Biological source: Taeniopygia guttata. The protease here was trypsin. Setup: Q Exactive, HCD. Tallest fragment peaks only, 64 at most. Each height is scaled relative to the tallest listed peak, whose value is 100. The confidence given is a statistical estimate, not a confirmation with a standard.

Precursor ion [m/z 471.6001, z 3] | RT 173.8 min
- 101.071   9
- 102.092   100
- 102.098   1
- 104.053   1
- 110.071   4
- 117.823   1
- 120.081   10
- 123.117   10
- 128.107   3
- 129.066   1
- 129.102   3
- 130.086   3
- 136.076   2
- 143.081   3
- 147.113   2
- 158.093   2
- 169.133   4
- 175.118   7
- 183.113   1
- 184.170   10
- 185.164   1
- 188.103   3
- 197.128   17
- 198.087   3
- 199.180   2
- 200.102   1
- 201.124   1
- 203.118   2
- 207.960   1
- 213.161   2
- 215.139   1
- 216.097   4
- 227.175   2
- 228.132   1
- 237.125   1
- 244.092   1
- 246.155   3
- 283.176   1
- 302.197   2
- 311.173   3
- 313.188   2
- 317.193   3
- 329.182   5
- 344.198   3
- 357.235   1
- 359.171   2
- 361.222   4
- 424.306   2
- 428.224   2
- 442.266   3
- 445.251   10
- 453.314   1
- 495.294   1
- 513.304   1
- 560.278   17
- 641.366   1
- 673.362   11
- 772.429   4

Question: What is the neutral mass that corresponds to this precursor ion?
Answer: 1411.778 Da, calculated as (m/z − 1.00728) × 3.

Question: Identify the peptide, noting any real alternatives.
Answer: NTILAQVLDQAAR - very high

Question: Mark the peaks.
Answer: 101.071 (immonium Q), 158.093 (y1-NH3), 175.118 (y1), 188.103 (a2), 198.087 (b2-H2O), 216.097 (b2), 246.155 (y2), 311.173 (b3-H2O), 313.188 (internal-LAQ), 317.193 (y3), 329.182 (b3), 428.224 (y4-NH3), 442.266 (b4), 445.251 (y4), 495.294 (b5-H2O), 513.304 (b5), 560.278 (y5), 641.366 (b6), 673.362 (y6), 772.429 (y7)

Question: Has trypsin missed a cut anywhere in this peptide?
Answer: It has none.

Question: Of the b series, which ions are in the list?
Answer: b2, b3, b4, b5 and b6.